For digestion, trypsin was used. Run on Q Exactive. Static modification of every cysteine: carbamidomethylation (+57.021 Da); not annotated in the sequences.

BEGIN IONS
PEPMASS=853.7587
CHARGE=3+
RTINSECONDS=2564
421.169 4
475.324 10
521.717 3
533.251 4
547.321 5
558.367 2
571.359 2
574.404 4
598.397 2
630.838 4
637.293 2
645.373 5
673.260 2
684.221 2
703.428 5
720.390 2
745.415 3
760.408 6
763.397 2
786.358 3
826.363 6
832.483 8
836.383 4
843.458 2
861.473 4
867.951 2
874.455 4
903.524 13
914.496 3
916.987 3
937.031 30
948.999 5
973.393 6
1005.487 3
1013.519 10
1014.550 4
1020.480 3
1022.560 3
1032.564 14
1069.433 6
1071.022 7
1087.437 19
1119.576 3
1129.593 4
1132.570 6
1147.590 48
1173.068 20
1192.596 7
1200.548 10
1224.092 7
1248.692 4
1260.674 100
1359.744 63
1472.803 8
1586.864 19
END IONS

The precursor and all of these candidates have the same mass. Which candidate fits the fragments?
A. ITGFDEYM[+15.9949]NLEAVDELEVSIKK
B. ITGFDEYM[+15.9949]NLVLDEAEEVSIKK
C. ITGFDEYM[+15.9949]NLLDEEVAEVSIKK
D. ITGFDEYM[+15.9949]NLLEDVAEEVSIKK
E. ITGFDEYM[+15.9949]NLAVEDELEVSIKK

B, peptide ITGFDEYM[+15.9949]NLVLDEAEEVSIKK.

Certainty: very high, 99%
Annotation: 1260.674 (y11), 1359.744 (y12), 1147.590 (y10), 1173.068 (y20²⁺), 1586.864 (y14), 1087.437 (b9), 1032.564 (y9), 903.524 (y8), 475.324 (y4), 1013.519 (y17²⁺), 1200.548 (b10), 1472.803 (y13), 832.483 (y7), 1071.022 (y18²⁺), 826.363 (b7), 1069.433 (b9-H2O), 973.393 (b8), 703.428 (y6), 948.999 (y16²⁺), 630.838 (y11²⁺), 1014.550 (y9-H2O), 1129.593 (y10-H2O), 916.987 (y16-CH4SO²⁺)